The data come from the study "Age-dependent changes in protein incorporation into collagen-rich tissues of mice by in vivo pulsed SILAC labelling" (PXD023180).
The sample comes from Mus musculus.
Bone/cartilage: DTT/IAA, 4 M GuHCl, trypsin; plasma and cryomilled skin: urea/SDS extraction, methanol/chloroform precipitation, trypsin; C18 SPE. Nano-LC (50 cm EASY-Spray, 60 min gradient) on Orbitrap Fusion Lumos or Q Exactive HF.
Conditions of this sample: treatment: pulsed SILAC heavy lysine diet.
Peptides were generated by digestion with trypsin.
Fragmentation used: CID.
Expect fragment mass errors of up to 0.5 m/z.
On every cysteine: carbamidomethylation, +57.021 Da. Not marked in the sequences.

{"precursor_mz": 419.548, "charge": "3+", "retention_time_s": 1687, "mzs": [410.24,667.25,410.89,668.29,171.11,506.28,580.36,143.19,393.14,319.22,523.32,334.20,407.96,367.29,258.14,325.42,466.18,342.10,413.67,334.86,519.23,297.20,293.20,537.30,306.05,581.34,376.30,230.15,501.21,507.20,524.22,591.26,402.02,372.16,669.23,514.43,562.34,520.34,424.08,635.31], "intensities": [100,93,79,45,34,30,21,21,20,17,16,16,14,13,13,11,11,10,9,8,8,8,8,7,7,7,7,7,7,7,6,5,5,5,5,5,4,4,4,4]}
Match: TKYQTELSMR (prob. 0.90)
Calculated mass: 1255.6231 Da | Bonds covered: 4 of 9 | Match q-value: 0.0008 | Organism: Mus musculus | Neutral mass: 1255.622 Da | Order taken from the database: T1-K2, Y3-T5, L7-S8, M9-R10
Annotated peaks: 230.15 -> b2+, 306.05 -> y2+, 367.29 -> b6-H2O++, 393.14 -> y3+ or b3+, 413.67 -> precursor-H2O+++, 506.28 -> y4+, 507.20 -> y4+ iso1, 514.43 -> y8++, 635.31 -> y5+